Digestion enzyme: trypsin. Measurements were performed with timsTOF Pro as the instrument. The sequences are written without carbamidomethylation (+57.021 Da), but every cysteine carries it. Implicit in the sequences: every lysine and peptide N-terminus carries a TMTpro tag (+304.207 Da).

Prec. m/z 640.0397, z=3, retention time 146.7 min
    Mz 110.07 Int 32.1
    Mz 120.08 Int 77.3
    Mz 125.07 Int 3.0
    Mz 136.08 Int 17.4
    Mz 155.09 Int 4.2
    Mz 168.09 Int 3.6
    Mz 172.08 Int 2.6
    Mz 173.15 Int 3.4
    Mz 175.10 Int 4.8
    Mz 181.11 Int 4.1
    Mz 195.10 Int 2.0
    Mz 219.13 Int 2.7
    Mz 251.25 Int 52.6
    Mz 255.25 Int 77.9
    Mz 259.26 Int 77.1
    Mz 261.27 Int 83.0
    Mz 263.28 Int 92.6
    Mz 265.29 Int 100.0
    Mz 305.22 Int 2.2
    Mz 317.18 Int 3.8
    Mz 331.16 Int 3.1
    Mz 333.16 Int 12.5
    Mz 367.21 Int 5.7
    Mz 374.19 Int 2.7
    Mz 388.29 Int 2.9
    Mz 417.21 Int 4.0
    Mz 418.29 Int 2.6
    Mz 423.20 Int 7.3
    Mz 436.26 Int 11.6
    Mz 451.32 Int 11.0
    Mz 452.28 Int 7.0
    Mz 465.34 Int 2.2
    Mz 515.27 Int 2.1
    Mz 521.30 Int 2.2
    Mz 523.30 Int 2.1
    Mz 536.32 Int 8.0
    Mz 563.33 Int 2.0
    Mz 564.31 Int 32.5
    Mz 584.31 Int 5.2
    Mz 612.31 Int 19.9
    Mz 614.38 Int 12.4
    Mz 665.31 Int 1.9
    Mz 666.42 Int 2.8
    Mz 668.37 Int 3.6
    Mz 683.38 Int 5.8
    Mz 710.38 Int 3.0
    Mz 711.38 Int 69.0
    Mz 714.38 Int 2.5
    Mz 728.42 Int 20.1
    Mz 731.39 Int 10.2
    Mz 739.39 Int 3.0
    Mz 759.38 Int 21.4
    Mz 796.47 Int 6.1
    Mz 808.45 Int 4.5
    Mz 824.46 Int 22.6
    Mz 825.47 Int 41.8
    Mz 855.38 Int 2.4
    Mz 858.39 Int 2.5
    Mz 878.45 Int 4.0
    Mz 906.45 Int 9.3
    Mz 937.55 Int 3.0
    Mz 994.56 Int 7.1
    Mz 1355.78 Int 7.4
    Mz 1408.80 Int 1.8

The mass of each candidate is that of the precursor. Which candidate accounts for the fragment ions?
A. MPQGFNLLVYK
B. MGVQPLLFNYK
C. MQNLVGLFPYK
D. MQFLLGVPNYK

Answer: D

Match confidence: 99%
Fragment matches: 120.08 imm(F); 436.26 b1; 451.32 y1; 536.32 a2; 564.31 b2; 614.38 y2; 683.38 a3; 711.38 b3; 728.42 y3; 796.47 a4; 808.45 y4-17; 824.46 b4; 825.47 y4; 937.55 b5; 994.56 b6